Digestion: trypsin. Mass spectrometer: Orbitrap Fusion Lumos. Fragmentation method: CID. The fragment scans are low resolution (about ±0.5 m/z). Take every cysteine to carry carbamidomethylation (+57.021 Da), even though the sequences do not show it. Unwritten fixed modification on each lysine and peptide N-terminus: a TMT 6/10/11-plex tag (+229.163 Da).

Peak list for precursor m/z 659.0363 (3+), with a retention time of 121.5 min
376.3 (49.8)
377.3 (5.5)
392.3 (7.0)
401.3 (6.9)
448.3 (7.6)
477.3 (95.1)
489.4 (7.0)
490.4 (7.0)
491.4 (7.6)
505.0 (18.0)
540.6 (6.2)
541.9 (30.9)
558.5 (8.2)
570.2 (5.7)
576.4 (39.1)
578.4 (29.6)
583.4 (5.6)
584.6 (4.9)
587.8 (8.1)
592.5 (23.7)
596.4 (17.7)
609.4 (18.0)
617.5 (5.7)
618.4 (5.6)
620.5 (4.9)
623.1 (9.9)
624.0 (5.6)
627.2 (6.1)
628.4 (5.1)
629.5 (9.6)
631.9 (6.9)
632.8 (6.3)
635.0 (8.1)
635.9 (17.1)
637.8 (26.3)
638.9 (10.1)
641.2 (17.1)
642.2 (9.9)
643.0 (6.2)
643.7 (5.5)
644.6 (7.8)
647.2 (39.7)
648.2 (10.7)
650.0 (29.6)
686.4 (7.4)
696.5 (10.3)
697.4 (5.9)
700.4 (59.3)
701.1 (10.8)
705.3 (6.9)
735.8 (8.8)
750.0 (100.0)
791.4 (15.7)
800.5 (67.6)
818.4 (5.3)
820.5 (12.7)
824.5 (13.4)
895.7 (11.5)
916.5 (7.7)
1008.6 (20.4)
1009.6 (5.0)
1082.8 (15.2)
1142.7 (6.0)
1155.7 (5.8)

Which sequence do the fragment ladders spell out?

With m/z 659.0363 and charge 3+, the precursor has a neutral mass of 1974.087 Da.

y ions in order from the C-terminus, measured from water plus a proton (19.018):
y1 376.3: +357.3 = K(+229.16)
y2 477.3: +101.0 = T
y3 576.4: +99.1 = V
y4 705.3: +128.9 = E
y5 820.5: +115.2 = D
MH+ - last y ion: 1154.6 = residues not identified by this step

Stepping through the b ions from the N-terminus, beginning from a proton (1.007):
b(n) 583.4: +582.4 = residues not identified by this step
b(n) 696.5: +113.1 = L/I
b(n) 824.5: +128.0 = Q
b(n) 895.7: +71.2 = A
b(n) 1008.6: +112.9 = L/I
b(n) 1155.7: +147.1 = perhaps F, or M(+15.99)

Sequence with mass gaps: <582.4>LQAL<147.1>DEVTK. Mass does not tell L from I, so L stands for either.

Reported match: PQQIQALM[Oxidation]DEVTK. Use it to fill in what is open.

582.4 Da is [TMT6plex]-PQQ, whose residues add up to 582.333.
147.1 Da is M[Oxidation], whose residues add up to 147.035.
Its calculated mass is 1974.086 Da, and the precursor gives 1974.087.

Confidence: confident, 99%
Ions assigned: 376.3 y1, 377.3 y1 isotope, 448.3 b6++, 477.3 y2, 505.0 b7++, 576.4 y3, 578.4 b8++, 583.4 b3, 635.9 b9++, 696.5 b4, 697.4 b4 isotope, 700.4 b10++, 705.3 y4, 750.0 b11++, 791.4 b12-H2O++, 800.5 b12++, 820.5 y5, 824.5 b5, 895.7 b6, 1008.6 b7, 1009.6 b7 isotope, 1155.7 b8